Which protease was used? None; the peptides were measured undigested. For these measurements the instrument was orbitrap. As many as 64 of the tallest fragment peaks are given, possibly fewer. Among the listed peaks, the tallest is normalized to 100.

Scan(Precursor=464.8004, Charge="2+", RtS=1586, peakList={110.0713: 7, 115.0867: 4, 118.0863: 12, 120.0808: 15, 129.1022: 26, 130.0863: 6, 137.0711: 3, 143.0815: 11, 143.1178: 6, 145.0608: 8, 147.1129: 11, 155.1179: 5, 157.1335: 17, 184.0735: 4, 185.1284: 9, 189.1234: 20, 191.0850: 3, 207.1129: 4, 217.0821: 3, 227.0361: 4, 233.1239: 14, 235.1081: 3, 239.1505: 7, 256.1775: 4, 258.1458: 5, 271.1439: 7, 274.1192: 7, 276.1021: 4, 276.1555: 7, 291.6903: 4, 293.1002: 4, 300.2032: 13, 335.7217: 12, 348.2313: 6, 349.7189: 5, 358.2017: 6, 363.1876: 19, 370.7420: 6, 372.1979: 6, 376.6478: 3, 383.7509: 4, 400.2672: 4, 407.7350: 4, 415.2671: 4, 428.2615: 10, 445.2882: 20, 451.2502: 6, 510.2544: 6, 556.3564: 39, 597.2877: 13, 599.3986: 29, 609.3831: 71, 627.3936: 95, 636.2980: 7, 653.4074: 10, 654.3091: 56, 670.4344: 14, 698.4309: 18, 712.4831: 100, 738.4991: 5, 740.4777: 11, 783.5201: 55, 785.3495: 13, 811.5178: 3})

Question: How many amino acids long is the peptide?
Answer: Peptide length = 9 residues.

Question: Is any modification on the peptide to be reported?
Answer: No.

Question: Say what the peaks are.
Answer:
118.0863,y_1
189.1234,y_2
239.1505,b_2-17
256.1775,b_2
370.7420,b_7(2+)
400.2672,a_4
415.2671,y_8(2+)
428.2615,b_4
556.3564,b_5
599.3986,a_6
609.3831,b_6-18
627.3936,b_6
712.4831,a_7
740.4777,b_7
783.5201,a_8
811.5178,b_8

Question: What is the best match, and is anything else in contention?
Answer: VRTAKAIAV
Assignment confidence: 0.99
Further peaks fit a co-eluting peptide: GSMGSFSEK (2+), giving b_2 145.0608, y_1 147.1129, b_3 276.1021, y_2 276.1555, y_3 363.1876, y_4 510.2544, y_5 597.2877, y_6 654.3091, y_7 785.3495